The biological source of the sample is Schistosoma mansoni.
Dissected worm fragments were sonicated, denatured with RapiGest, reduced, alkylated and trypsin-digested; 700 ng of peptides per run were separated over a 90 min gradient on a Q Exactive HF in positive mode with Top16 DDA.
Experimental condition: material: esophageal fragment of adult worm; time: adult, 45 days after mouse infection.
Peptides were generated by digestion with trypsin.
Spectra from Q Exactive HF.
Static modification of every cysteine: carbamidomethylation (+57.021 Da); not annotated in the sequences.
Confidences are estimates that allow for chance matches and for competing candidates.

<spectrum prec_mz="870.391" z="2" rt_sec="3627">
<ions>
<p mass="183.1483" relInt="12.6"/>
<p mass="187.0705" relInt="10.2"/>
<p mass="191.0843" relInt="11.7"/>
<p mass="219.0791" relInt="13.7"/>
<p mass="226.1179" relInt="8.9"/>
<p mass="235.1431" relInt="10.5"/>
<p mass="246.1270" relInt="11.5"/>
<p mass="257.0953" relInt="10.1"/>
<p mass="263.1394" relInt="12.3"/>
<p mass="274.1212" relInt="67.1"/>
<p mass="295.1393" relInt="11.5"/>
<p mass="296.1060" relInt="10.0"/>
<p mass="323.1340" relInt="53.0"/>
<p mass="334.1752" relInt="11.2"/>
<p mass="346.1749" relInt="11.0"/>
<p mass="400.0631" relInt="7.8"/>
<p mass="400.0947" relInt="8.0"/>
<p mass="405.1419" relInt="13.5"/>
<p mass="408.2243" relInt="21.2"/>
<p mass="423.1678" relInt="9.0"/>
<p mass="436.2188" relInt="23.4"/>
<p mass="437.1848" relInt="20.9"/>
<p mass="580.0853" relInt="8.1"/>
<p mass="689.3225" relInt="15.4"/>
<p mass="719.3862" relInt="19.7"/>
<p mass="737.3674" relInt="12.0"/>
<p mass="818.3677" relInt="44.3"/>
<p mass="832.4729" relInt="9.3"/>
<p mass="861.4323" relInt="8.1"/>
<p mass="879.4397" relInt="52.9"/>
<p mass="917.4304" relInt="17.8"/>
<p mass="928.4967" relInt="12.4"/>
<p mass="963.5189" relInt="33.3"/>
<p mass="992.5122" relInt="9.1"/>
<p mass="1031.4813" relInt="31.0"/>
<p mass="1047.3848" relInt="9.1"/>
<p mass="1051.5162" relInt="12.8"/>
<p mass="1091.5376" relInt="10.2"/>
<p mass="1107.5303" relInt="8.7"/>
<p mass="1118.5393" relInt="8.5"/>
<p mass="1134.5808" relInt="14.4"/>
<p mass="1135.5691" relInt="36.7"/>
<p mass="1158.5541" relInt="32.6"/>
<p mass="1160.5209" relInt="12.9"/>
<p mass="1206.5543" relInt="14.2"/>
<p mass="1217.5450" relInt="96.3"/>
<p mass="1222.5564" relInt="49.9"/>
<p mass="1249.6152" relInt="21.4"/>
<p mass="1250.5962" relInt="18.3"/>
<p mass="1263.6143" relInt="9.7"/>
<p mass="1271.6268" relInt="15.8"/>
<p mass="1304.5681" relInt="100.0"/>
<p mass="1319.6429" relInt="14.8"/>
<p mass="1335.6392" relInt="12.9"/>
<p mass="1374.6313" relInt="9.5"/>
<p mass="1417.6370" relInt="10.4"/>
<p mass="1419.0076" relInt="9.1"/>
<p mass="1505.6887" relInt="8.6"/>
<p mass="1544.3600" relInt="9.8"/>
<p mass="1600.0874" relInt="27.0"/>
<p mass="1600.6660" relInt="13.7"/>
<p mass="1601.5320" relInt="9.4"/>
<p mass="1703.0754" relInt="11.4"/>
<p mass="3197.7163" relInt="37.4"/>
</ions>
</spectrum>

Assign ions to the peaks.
[(689.3225, "y5"), (818.3677, "y6"), (917.4304, "y7"), (1031.4813, "y8"), (1160.5209, "y9"), (1217.5450, "y10"), (1304.5681, "y11"), (1417.6370, "y12"), (323.1340, "b3"), (436.2188, "b4"), (295.1393, "a3"), (408.2243, "a4")]

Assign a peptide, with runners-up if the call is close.
(-17.03)-QNPLSGENVESYTYR
Probability correct: 0.90
Competing matches: n/a

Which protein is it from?
CLASP_N domain-containing protein (A0A3Q0KPP7), residues 326 to 340.

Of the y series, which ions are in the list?
y5, y6, y7, y8, y9, y10, y11 and y12.

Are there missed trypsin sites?
No missed cleavages.

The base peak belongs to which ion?
The m/z 1304.5681 peak is y11, meaning the last 11 residues (SGENVESYTYR), charge 1+.